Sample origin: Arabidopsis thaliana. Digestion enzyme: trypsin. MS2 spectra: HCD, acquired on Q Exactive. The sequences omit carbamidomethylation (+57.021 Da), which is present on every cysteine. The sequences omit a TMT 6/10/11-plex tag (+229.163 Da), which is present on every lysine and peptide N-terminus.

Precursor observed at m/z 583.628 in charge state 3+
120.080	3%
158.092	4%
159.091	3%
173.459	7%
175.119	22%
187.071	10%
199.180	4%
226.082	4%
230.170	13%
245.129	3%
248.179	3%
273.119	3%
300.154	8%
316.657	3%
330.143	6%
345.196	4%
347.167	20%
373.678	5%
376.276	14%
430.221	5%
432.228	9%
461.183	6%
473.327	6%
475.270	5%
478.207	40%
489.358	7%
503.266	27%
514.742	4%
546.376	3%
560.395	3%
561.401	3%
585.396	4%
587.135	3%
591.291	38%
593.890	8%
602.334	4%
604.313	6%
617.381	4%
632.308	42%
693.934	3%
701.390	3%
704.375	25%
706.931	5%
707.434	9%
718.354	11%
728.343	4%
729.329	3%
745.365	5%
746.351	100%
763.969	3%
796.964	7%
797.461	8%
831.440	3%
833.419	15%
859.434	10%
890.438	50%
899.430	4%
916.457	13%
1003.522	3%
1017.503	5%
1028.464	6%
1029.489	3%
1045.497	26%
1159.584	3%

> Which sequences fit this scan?
DSAENLGELLMGDR (0.99)

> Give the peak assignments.
m/z 746.351: b5
m/z 890.438: y8
m/z 632.308: b4
m/z 478.207: y4
m/z 591.291: y5
m/z 503.266: b3
m/z 1045.497: b8
m/z 704.375: y6
m/z 175.119: y1
m/z 347.167: y3
m/z 833.419: y7
m/z 230.170: whole tag
m/z 916.457: b7
m/z 718.354: a5
m/z 859.434: b6
m/z 187.071: int GE
m/z 432.228: b2
m/z 300.154: int LGE
m/z 330.143: y3-NH3
m/z 461.183: y4-NH3
m/z 1028.464: b8-NH3
m/z 604.313: a4
m/z 1017.503: a8
m/z 475.270: a3
m/z 345.196: b1
m/z 728.343: b5-H2O
m/z 899.430: b7-NH3
m/z 158.092: y1-NH3
m/z 831.440: a6
m/z 729.329: b5-NH3
m/z 245.129: int LM
m/z 1003.522: y9
m/z 273.119: y2-NH3

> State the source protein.
Transmembrane 9 superfamily member 11 (TMN11, Q9FYQ8), residues 72 to 85 (not unique: other genes encoding it, 2).